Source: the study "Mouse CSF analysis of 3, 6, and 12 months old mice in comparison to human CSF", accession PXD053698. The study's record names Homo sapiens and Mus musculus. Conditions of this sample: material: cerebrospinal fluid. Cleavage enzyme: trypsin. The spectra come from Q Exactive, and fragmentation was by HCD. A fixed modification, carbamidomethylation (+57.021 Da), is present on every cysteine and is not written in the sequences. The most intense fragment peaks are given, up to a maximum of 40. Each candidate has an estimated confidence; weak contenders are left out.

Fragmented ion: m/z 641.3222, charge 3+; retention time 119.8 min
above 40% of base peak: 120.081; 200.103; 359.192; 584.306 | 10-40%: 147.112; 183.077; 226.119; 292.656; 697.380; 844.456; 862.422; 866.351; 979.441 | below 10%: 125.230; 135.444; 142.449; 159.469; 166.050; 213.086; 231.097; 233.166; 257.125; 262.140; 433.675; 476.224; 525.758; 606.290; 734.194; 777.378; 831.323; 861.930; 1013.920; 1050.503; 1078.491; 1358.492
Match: AQGLTEEDIVFLPQPDK + a sodium ion in place of a proton (+21.982 Da) (site open) - 90%
Protein: Prostaglandin-H2 D-isomerase (Ptgds, O09114)
Position in protein: 169-185
Protein's organism: Mus musculus
What each peak is: immonium F 120.081, y1 147.112, b2-17 183.077, b2 200.103, internal PD 213.086, internal PQ 226.119, b3 257.125, y2 262.140, y5^2 292.656, y3 359.192, y5 584.306, y6 697.380, y7 844.456, y15^2 861.930, b8 866.351, b9 979.441, a10 1050.503, b10 1078.491